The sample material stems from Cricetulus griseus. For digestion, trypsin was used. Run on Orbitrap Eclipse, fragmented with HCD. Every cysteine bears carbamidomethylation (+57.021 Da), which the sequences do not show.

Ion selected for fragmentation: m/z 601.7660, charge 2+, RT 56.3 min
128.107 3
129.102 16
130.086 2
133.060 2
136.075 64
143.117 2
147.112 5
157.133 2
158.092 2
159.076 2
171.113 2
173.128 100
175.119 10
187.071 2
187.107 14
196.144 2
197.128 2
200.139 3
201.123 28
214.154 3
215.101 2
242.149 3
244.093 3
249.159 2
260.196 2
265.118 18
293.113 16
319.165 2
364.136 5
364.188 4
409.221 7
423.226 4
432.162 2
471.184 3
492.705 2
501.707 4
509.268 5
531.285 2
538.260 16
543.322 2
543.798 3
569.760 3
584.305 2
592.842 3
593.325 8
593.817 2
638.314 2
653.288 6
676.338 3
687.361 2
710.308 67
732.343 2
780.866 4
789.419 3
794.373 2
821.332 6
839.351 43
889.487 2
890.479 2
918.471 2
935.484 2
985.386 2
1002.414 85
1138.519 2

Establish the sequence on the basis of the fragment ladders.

The precursor appears at m/z 601.7660 with charge 2+; its neutral mass is 1201.517 Da.

y ladder, starting at 19.018 for water plus a proton, read from the C-terminus:
y1 175.119: +156.101 = R
y3 409.221: +234.102 = a gap, perhaps A + Y, or F + S, or H + P
y4 538.260: +129.039 = E
y5 653.288: +115.028 = D
y6 710.308: +57.020 = G
y7 839.351: +129.043 = E
y8 1002.414: +163.063 = Y
MH+ - last y ion: 200.11 = a gap, perhaps L/I + S, or T + V

b series, reading in from the N-terminus, initial value a proton (1.007):
b2 201.123: +200.116 = a gap, perhaps L/I + S, or T + V
b3 364.188: +163.065 = Y

The steps fix <gap 200.116>YEGDE<gap 234.102>R, where a mass stands for residues that they leave open.

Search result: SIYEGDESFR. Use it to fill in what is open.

Gap 200.116 -> SI (200.116)
Gap 234.102 -> SF (234.100)
Peptide mass: 1201.525 Da (calculated).

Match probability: 99%
Ions assigned: 136.075 [Imm-Y] | 158.092 [y1-NH3+] | 159.076 [internal EG-CO] | 173.128 [a2+] | 175.119 [y1+] | 187.071 [internal EG] | 201.123 [b2+] | 265.118 [internal YE-CO] | 293.113 [internal YE] | 364.188 [b3+] | 409.221 [y3+] | 492.705 [y8-H2O++] | 501.707 [y8++] | 538.260 [y4+] | 653.288 [y5+] | 710.308 [y6+] | 839.351 [y7+] | 985.386 [y8-NH3+] | 1002.414 [y8+]